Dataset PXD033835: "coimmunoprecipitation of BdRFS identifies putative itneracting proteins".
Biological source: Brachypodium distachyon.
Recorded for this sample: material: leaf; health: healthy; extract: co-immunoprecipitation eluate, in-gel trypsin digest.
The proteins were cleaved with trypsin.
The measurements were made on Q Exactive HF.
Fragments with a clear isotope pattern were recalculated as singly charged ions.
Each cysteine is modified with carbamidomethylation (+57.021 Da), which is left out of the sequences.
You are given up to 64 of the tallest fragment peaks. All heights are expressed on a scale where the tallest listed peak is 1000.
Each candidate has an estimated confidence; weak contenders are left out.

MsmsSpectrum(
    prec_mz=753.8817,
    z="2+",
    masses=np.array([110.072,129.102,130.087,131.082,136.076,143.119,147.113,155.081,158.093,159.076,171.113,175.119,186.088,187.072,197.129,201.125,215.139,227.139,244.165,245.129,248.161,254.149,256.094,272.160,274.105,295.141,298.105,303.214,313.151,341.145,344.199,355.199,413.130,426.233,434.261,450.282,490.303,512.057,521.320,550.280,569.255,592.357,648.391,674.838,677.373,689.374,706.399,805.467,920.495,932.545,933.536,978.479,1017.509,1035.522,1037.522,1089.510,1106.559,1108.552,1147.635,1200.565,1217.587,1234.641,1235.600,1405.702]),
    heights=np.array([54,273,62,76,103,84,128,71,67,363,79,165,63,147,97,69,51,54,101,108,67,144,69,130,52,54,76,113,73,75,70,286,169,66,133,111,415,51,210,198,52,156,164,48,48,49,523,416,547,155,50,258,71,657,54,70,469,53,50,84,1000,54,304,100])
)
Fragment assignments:
m/z 1217.59: y(11)-H2O
m/z 1035.52: y(9)
m/z 920.50: y(8)
m/z 706.40: y(6)
m/z 1106.56: y(10)
m/z 805.47: y(7)
m/z 159.08: b(2)
m/z 1235.60: y(11)
m/z 129.10: y(1)-H2O
m/z 521.32: y(4)
m/z 592.36: y(5)
m/z 187.07: int. AD
m/z 254.15: b(3)-H2O
m/z 272.16: b(3)
m/z 147.11: y(1)
m/z 303.21: y(2)
m/z 450.28: y(3)
m/z 244.17: a(3)
m/z 1405.70: y(13)
m/z 143.12: int. GI-CO
m/z 171.11: int. GI
m/z 131.08: a(2)
m/z 1017.51: y(9)-H2O
m/z 158.09: int. NA-CO
m/z 186.09: int. NA
m/z 130.09: y(1)-NH3
m/z 569.26: b(6)-H2O
m/z 689.37: y(6)-NH3
Candidate sequences: {"TGIT(fo)ADDVNAAFRK": "probable, 90%"}
Modified residues: formylation on T4
Formula: C64H103N19O23
Mass error: +0.9 ppm
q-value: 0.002
Organism: Brachypodium distachyon
Observed mass: 1505.749 Da
Order not shown by the fragments: none